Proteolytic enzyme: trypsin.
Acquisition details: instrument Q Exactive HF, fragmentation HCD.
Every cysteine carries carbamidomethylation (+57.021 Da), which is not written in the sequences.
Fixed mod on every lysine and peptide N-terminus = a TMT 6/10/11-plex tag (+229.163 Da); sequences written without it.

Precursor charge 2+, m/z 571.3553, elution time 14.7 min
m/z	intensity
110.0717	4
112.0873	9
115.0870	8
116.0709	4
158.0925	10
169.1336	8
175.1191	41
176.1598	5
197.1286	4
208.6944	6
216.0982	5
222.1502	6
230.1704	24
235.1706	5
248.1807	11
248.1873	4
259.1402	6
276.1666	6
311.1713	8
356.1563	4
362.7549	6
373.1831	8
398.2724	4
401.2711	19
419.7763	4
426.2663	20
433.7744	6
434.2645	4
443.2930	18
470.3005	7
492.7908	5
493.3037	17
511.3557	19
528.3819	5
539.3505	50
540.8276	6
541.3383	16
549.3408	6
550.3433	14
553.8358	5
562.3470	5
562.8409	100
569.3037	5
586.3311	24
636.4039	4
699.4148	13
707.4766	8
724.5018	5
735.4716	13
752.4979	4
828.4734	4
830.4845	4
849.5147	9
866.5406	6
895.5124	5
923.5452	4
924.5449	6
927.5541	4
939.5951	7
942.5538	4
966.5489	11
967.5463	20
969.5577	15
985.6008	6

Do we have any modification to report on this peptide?
None to report.

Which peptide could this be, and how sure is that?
{"GRIPVNTR": "99%"}

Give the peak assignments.
175.1191 y_1 | 276.1666 y_2 | 586.3311 y_5 | 699.4148 y_6 | 443.2930 b_2 | 752.4979 b_5 | 866.5406 b_6 | 433.7744 b_6++ | 158.0925 y_1-NH3 | 259.1402 y_2-NH3 | 373.1831 y_3-NH3 | 569.3037 y_5-NH3 | 426.2663 b_2-NH3 | 539.3505 b_3-NH3 | 636.4039 b_4-NH3 | 735.4716 b_5-NH3 | 849.5147 b_6-NH3 | 528.3819 a_3 | 724.5018 a_5 | 562.3470 precursor-H2O++ | 562.8409 precursor-NH3++ | 169.1336 int(PV-CO) | 197.1286 int(PV) | 216.0982 int(NT) | 311.1713 int(PVN) | 112.0873 immonium R-NH3 | 230.1704 tag ion